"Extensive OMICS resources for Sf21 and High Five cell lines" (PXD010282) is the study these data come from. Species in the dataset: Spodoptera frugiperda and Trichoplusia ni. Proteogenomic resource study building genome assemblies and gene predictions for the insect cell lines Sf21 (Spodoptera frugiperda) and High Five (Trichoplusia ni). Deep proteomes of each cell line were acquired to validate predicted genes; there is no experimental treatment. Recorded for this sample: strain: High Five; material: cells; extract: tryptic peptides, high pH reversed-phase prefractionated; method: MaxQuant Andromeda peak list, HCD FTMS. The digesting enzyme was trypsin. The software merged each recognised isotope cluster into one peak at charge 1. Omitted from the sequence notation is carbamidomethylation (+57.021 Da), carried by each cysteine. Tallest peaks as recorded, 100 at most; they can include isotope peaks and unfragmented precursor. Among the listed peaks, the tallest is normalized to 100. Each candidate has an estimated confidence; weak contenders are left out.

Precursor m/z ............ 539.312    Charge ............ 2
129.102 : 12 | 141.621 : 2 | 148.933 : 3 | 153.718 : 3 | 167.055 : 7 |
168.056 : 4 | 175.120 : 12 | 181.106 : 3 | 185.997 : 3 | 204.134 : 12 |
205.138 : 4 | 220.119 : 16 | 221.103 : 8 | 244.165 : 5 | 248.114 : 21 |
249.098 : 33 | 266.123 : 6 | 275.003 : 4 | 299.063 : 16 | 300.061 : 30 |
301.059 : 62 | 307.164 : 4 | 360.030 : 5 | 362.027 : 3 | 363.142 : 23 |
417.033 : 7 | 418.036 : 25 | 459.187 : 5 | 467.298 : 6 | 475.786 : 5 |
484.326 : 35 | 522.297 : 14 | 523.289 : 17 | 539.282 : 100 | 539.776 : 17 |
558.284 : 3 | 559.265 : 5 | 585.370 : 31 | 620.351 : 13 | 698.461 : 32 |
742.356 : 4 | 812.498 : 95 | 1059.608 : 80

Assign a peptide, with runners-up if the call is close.
QHNLTPLVR
Confidence: 99%
Could also be: nothing close

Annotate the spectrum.
175.120 y1 | 484.326 y4 | 585.370 y5 | 698.461 y6 | 812.498 y7 | 266.123 b2 | 467.298 y4-17 | 248.114 b2-18 | 249.098 b2-17 | 363.142 b3-17

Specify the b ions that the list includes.
b2.

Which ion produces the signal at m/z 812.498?
That peak, m/z 812.498, is y7: the last 7 residues (NLTPLVR), charge 1+.

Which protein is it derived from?
3-ketoacyl-CoA thiolase, mitochondrial-like (LOC113502219, A0A7E5WH75, Trichoplusia ni), residues 274 to 282.

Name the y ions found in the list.
y1, y4, y5, y6 and y7.